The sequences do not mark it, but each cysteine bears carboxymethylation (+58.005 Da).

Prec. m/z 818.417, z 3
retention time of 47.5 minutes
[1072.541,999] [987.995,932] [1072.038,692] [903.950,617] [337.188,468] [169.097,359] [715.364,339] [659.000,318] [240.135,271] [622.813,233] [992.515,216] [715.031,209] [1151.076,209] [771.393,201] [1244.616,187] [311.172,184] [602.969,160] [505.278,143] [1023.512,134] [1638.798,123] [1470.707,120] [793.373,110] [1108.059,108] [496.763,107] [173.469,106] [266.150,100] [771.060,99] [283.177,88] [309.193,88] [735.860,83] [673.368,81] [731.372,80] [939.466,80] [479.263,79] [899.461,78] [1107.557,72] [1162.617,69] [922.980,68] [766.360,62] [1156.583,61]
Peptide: AAPAPAPAPAPAPEPPKEPEFDASK [fairly confident]
Calculated monoisotopic mass: 2452.2274 Da
Residues whose order the peaks leave open: P9-A10, P11-A12, P13-E14, P15-E18, P19-K25
Identified fragments:
[1072.541,999] [y21++ 13C] [987.995,932] [y19++] [1072.038,692] [y21++] [903.950,617] [y17++] [337.188,468] [internal-APAP] [169.097,359] [internal-AP] [715.364,339] [?] [659.000,318] [?] [240.135,271] [b3] [622.813,233] [y11++] [992.515,216] [?] [715.031,209] [?] [1151.076,209] [?] [771.393,201] [y23+++ 13C] [1244.616,187] [y11] [311.172,184] [b4] [602.969,160] [?] [505.278,143] [internal-PAPAPA] [1023.512,134] [y20++] [1638.798,123] [y15] [1470.707,120] [y13] [793.373,110] [y7] [1108.059,108] [y22++ 13C] [496.763,107] [?] [173.469,106] [?] [266.150,100] [internal-PAP] [771.060,99] [y23+++] [283.177,88] [a4] [309.193,88] [?] [735.860,83] [y13++] [673.368,81] [?] [731.372,80] [?] [939.466,80] [y18++] [479.263,79] [b6] [899.461,78] [?] [1107.557,72] [y22++] [1162.617,69] [?] [922.980,68] [?] [766.360,62] [?] [1156.583,61] [?]

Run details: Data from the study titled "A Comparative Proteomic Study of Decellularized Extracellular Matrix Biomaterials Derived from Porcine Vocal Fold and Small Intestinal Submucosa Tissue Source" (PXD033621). Species of origin: Sus scrofa. The sample: material: vocal fold; treatment: native (not decellularized). Enzyme: trypsin. The instrument in this experiment was Orbitrap Fusion.